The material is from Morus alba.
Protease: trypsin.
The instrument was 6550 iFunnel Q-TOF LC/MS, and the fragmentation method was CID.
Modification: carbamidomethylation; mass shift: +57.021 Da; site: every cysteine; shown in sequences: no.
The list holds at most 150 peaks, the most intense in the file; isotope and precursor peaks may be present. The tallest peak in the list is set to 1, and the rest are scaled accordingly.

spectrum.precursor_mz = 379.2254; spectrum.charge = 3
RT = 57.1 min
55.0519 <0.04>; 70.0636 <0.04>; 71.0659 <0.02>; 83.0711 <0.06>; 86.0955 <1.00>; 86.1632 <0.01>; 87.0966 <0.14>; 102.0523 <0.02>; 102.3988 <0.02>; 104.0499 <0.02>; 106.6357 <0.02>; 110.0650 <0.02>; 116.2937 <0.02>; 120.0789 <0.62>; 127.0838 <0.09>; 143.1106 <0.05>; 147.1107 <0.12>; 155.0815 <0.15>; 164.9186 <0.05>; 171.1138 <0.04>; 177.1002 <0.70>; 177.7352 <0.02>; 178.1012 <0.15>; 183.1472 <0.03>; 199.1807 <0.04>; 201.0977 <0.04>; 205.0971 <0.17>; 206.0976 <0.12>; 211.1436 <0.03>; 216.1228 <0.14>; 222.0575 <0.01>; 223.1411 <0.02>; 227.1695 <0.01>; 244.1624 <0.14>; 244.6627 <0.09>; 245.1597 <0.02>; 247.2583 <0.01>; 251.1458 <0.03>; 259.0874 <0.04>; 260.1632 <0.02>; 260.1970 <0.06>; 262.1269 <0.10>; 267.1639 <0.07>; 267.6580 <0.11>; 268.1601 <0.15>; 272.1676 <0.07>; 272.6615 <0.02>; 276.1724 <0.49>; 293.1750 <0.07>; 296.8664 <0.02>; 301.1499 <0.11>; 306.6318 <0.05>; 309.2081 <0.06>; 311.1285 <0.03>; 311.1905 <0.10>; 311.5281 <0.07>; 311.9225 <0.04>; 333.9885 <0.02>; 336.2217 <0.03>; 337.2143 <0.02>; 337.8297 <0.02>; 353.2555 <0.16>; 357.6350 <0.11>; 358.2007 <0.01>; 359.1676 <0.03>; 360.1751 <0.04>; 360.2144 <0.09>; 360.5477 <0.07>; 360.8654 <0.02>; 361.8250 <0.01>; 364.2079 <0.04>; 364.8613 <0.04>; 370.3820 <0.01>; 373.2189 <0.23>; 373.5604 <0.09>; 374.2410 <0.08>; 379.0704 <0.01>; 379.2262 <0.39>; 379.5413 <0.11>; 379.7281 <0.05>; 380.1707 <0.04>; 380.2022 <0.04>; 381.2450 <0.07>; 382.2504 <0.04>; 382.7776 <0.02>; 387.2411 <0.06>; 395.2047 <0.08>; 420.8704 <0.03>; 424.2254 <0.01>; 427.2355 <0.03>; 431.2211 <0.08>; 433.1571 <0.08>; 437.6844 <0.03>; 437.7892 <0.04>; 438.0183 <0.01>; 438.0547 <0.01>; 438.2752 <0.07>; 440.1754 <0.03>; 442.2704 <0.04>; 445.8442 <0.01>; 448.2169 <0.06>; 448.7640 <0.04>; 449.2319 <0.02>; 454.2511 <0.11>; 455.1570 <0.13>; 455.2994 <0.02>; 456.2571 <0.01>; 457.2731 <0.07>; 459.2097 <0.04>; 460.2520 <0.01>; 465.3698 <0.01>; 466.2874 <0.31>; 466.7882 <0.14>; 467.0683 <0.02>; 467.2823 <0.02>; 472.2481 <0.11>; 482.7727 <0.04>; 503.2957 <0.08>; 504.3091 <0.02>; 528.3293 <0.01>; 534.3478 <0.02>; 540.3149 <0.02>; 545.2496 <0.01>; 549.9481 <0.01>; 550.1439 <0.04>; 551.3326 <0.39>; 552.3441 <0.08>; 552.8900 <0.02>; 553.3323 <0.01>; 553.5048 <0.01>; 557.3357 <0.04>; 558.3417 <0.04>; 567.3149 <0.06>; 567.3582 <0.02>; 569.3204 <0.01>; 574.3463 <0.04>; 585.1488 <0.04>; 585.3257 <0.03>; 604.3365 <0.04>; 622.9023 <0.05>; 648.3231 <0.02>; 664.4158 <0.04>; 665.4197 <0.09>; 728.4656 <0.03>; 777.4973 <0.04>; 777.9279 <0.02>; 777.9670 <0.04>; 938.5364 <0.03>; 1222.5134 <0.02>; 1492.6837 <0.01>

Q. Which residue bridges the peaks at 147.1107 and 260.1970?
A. The spacing comes out at 113.0863. That corresponds to leucine or isoleucine (L/I), residue mass 113.0841.

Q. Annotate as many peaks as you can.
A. P immonium = 70.0636, L/I immonium = 86.0955, F immonium = 120.0789, y1 = 147.1107, GP internal = 155.0815, a2 = 177.1002, a2 13C = 178.1012, PL-CO internal = 183.1472, b2 = 205.0971, PL internal = 211.1436, y2 = 260.1970, y5-NH3^2 = 267.6580, y5^2 = 276.1724, b4 = 359.1676, prec-H2O^3 = 373.2189, prec^3 = 379.2262, b5-H2O = 454.2511, y9^2 = 466.2874, y9^2 13C = 466.7882, b5 = 472.2481, y5 = 551.3326, y6 = 664.4158, y7 = 777.4973

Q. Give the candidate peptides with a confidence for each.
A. GFGPLLPGHLK
Probability correct: 0.95

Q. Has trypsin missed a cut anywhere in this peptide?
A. Missed sites: 0.